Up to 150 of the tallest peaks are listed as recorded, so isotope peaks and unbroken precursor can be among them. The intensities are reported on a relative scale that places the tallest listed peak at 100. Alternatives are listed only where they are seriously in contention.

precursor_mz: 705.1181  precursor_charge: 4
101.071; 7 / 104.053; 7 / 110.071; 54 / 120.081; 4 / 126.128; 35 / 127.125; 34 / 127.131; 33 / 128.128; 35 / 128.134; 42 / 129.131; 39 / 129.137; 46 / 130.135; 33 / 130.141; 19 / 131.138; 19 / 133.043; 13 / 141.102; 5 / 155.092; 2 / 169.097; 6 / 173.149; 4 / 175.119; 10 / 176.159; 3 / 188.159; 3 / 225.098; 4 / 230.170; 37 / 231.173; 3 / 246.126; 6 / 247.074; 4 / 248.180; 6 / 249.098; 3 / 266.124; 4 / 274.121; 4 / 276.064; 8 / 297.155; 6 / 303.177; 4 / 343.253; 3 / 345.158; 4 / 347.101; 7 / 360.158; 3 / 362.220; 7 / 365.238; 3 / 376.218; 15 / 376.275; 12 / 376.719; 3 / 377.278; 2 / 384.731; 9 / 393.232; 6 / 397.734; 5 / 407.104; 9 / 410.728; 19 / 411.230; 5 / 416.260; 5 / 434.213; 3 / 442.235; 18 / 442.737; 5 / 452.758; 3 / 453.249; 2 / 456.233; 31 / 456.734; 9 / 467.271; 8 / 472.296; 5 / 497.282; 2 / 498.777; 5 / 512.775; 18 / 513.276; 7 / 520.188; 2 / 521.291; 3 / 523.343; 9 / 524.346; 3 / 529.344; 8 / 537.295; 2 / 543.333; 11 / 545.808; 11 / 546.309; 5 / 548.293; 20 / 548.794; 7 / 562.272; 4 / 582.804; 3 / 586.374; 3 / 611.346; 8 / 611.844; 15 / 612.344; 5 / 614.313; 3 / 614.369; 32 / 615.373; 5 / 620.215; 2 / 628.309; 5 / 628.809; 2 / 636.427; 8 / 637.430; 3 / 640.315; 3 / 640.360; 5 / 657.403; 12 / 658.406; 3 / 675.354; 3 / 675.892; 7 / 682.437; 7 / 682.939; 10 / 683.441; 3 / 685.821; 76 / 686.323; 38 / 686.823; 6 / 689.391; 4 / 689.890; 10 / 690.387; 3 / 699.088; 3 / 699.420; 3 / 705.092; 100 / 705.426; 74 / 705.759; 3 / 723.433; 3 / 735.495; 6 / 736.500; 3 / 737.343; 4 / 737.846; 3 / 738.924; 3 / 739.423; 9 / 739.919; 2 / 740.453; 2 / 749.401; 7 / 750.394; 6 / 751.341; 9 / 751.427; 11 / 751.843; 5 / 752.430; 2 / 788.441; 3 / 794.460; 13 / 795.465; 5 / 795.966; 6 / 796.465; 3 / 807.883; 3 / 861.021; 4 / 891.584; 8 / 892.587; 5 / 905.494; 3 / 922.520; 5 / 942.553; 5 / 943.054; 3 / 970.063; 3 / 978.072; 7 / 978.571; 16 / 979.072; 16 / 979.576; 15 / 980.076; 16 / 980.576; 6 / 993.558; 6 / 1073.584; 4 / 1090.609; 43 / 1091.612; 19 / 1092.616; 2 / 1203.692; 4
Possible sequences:
  [TMT6plex]-IEAAHC[Carbamidomethyl]LAC[Carbamidomethyl]DMLIPAQHQLLQR	99%
PTMs: a TMT 6/10/11-plex tag on the N-terminus, carbamidomethylation on C6 and carbamidomethylation on C9
Formula: C118[13C]4H202N35[15N]O34S3
Monoisotopic mass: 2816.4451 Da
Mass error: -0.6 ppm
Explained intensity: 64%
Protein: A-kinase anchor protein 8 (Akap8, Q9DBR0)
Protein positions: 473-494
Order taken from the database: none
Peaks accounted for: 101.071 (imm. Q) | 104.053 (imm. M) | 110.071 (imm. H) | 126.128 (reporter ion) | 127.125 (reporter ion) | 127.131 (reporter ion) | 128.128 (reporter ion) | 128.134 (reporter ion) | 129.131 (reporter ion) | 129.137 (reporter ion) | 130.135 (reporter ion) | 130.141 (reporter ion) | 131.138 (reporter ion) | 133.043 (imm. C(cam)) | 141.102 (int. PA-CO) | 169.097 (int. PA) | 175.119 (y1) | 230.170 (intact tag) | 231.173 (intact tag 13C) | 246.126 (int. C[Carbamidomethyl]L-CO) | 247.074 (int. DM) | 266.124 (int. QH) | 274.121 (int. C[Carbamidomethyl]L) | 276.064 (int. C[Carbamidomethyl]D) | 297.155 (int. PAQ) | 303.177 (y2) | 343.253 (b1) | 345.158 (int. C[Carbamidomethyl]LA) | 347.101 (int. AC[Carbamidomethyl]D) | 360.158 (int. DML) | 376.218 (b5++) | 376.719 (b5++ 13C) | 397.734 (y6++) | 407.104 (int. C[Carbamidomethyl]DM) | 416.260 (y3) | 434.213 (int. PAQH) | 453.249 (y7-NH3++) | 456.233 (b6++) | 456.734 (b6++ 13C) | 472.296 (b2) | 497.282 (y8++) | 512.775 (b7++) | 513.276 (b7++ 13C) | 520.188 (int. C[Carbamidomethyl]DML) | 529.344 (y4) | 537.295 (y9-NH3++) | 543.333 (b3) | 545.808 (y9++) | 546.309 (y9++ 13C) | 548.293 (b8++) | 548.794 (b8++ 13C) | 562.272 (int. PAQHQ) | 586.374 (a4) | 614.369 (b4) | 615.373 (b4 13C) | 628.309 (b9++) | 628.809 (b9++ 13C) | 657.403 (y5) | 658.406 (y5 13C) | 675.354 (int. PAQHQL) | 685.821 (b10++) | 686.323 (b10++ 13C) | 686.823 (b10++ 13C2) | 723.433 (a5) | 751.341 (b11++) | 751.427 (b5) | 751.843 (b11++ 13C) | 752.430 (b5 13C) | 794.460 (y6) | 795.465 (y6 13C) | 796.465 (y6 13C2) | 807.883 (b12++) | 905.494 (y7-NH3) | 922.520 (y7) | 993.558 (y8) | 1073.584 (y9-NH3) | 1090.609 (y9) | 1091.612 (y9 13C) | 1092.616 (y9 13C2) | 1203.692 (y10)

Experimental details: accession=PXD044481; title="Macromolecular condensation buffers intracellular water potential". Material from Mus musculus was analysed. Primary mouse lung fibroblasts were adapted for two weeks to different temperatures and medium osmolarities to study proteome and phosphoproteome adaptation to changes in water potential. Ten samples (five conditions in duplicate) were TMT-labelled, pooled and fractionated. Conditions of this sample: material: primary lung fibroblasts; tmt channels: control, hypoosmotic, hyperosmotic, low temperature, high temperature (duplicates) mixed in one run. The protease used was trypsin. Acquisition details: instrument Q Exactive, fragmentation HCD.